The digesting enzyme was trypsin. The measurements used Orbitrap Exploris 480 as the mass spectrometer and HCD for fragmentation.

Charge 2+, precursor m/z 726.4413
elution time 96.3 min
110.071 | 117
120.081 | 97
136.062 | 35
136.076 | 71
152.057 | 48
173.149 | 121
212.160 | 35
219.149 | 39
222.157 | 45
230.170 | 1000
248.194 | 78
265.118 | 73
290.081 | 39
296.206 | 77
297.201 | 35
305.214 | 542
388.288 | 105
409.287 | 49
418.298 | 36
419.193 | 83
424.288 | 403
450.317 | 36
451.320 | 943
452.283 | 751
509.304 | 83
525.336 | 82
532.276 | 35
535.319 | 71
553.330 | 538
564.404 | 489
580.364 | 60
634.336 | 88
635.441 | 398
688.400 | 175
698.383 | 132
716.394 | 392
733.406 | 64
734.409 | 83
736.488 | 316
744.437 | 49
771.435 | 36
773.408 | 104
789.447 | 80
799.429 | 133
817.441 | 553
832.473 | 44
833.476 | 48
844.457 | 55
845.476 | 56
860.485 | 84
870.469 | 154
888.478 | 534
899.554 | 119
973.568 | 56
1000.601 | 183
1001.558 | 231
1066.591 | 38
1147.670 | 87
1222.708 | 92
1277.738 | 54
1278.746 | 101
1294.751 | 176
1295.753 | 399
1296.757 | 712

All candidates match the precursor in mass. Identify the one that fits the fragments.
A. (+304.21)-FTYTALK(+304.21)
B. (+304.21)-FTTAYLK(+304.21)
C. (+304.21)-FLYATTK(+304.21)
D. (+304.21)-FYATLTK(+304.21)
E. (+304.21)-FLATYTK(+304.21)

(+304.21)-FTYTALK(+304.21), listed as A.

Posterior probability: 99%
Peak annotations: immonium F at 120.081, immonium Y at 136.076, internal TY at 265.118, whole tag at 305.214, a1 at 424.288, y1 at 451.320, b1 at 452.283, a2 at 525.336, b2-H2O at 535.319, b2 at 553.330, y2 at 564.404, y3 at 635.441, a3 at 688.400, b3-H2O at 698.383, b3 at 716.394, y4 at 736.488, a4 at 789.447, b4-H2O at 799.429, b4 at 817.441, a5 at 860.485, b5-H2O at 870.469, b5 at 888.478, y5 at 899.554, a6 at 973.568, y6 at 1000.601, b6 at 1001.558